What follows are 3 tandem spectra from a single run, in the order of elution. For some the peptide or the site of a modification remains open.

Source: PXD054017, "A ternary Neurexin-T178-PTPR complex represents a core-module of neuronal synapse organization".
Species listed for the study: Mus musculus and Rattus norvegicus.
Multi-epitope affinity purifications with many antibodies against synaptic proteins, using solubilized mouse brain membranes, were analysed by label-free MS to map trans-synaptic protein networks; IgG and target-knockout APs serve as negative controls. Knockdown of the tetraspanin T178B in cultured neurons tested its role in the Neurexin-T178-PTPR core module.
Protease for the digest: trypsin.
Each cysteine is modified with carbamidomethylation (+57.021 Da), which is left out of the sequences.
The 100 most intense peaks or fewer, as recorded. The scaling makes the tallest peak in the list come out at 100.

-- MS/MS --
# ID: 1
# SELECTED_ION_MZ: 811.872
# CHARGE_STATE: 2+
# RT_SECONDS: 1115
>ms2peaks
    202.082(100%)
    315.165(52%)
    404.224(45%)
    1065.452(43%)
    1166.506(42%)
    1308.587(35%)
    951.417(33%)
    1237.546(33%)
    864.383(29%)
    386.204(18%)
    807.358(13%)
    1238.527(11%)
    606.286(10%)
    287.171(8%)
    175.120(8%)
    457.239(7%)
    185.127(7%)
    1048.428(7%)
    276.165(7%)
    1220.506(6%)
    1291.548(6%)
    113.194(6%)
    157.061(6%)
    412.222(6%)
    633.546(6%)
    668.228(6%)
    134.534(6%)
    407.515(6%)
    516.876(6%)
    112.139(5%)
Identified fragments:
mz,ion
175.12,y1
185.13,int(IA)
202.08,b2
276.17,y2
287.17,a3
315.17,b3
386.20,b4
404.22,y4
457.24,b5
606.29,y6
807.36,y8
864.38,y9
951.42,y10
1048.43,y11-NH3
1065.45,y11
1166.51,y12
1220.51,y13-NH3
1237.55,y13
1291.55,y14-NH3
1308.59,y14
Possible identities:
#1 SNIAATNSGSNSN(+0.98)GATR (near certain, 98%)
Intensity explained: 89%; Neutral mass: 1621.729 Da

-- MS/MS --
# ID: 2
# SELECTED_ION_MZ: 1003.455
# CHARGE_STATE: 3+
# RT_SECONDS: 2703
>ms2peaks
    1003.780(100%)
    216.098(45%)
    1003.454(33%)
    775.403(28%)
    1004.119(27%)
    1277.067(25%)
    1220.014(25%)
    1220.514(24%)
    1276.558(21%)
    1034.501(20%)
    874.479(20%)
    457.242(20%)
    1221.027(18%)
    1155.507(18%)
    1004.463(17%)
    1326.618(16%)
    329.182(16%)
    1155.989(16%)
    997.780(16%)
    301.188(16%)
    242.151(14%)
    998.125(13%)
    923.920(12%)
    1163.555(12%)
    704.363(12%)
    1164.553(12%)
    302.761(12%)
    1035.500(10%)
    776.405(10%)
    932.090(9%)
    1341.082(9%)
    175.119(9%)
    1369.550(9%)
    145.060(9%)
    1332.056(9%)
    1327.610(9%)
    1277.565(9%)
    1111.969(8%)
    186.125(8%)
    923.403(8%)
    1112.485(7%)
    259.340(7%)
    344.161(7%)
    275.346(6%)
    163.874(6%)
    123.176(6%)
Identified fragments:
mz,ion
145.06,b2
175.12,y1
186.13,int(GK)
216.10,b3
242.15,int(LQ)
301.19,a4
329.18,b4
457.24,b5
704.36,y7
775.40,y8
776.41,y8 isotope
874.48,y9
923.40,b17++
997.78,p-NH3+++
1003.45,p+++
1003.78,p+++ isotope
1004.12,p+++ 2nd isotope
1034.50,y10
1035.50,y10 isotope
1111.97,y20++
1155.51,y21++
1163.56,y11
1164.55,y11 isotope
1220.01,y22++
1220.51,y22++ isotope
1276.56,y23++
1277.07,y23++ isotope
1277.57,y23++ 2nd isotope
1326.62,y12
1327.61,y12 isotope
1332.06,y24-NH3++
1369.55,b13
Possible identities:
#1 SGALQIESSEETDQGKYECVATNSAGVR, carrying a sodium ion in place of a proton (+21.982 Da) at an undetermined site (very likely, 90%)
Neutral mass: 3007.343 Da

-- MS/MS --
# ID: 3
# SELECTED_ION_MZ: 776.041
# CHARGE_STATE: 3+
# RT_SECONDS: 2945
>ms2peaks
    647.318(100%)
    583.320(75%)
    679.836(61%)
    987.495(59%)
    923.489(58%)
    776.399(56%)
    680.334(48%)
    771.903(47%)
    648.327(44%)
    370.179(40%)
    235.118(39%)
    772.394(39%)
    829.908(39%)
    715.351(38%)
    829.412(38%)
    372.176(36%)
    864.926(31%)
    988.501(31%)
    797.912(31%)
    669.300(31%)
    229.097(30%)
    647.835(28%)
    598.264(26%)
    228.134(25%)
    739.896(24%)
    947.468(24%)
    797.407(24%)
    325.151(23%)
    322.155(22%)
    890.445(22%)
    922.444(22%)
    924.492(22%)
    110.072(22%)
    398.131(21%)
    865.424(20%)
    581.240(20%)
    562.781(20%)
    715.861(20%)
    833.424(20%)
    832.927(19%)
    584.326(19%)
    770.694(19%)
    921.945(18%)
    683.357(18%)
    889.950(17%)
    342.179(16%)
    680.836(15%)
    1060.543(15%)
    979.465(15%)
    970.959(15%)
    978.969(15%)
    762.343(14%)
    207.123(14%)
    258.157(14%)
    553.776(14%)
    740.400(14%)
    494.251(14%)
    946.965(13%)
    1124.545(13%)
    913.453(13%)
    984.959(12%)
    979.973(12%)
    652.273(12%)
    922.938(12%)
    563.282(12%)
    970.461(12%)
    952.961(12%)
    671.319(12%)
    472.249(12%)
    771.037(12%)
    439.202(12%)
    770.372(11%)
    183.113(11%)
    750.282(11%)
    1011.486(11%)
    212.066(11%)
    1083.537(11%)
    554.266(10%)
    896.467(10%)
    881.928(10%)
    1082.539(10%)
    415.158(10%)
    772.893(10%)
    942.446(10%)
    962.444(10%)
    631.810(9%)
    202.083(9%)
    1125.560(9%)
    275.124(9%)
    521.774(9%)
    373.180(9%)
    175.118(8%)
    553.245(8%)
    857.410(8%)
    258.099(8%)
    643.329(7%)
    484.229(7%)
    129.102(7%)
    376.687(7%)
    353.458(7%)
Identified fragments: -
Possible identities: no reliable match
Neutral mass: 2325.101 Da